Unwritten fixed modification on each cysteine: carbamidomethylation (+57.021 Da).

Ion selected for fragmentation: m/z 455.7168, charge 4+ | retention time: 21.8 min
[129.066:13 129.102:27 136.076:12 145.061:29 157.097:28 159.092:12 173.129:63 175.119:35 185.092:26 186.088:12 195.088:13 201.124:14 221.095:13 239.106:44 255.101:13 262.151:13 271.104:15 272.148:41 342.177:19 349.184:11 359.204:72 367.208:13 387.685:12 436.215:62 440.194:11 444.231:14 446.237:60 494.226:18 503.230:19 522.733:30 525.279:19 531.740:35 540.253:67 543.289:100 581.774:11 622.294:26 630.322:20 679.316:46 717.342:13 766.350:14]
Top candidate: SLGHGQHGSGSGQSPSPSR
Confidence in the match: confident, 99%
Mods: none; Molecular formula: C72H114N28O28; Calculated monoisotopic mass: 1818.8357 Da; Precursor mass error: +1.3 ppm; Explained intensity: 62%; Bond coverage: 11 of 18; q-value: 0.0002; Protein: Hornerin (HRNR, Q86YZ3); Observed mass: 1818.838 Da; Cleavage: one end was not made by the enzyme
Annotated peaks:
m/z 175.119: y1 +R
m/z 262.151: y2 +S
m/z 359.204: y3 +P
m/z 446.237: y4 +S
m/z 543.289: y5 +P
m/z 272.148: y5^2
m/z 630.322: y6 +S
m/z 201.124: b2 +SL
m/z 717.342: b7
m/z 387.685: b8^2 +G
m/z 503.230: b11^2 +SGS
m/z 531.740: b12^2 +G
m/z 342.177: y3-17
m/z 525.279: y5-18
m/z 494.226: b11-18^2
m/z 522.733: b12-18^2
m/z 173.129: a2
m/z 145.061: GS internal
m/z 157.097: SP-28 internal
m/z 185.092: SP internal
m/z 186.088: GQ internal
m/z 195.088: GH internal

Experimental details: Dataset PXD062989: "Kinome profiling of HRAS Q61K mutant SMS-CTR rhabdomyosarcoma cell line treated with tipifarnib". organism=Homo sapiens. Recorded for this sample: strain: SMS-CTR; material: rhabdomyosarcoma cell line; genotype: HRAS Q61K mutant; extract: multiplexed kinase inhibitor bead enrichment. For digestion, trypsin was used. Data were collected with HCD fragmentation on Q Exactive HF.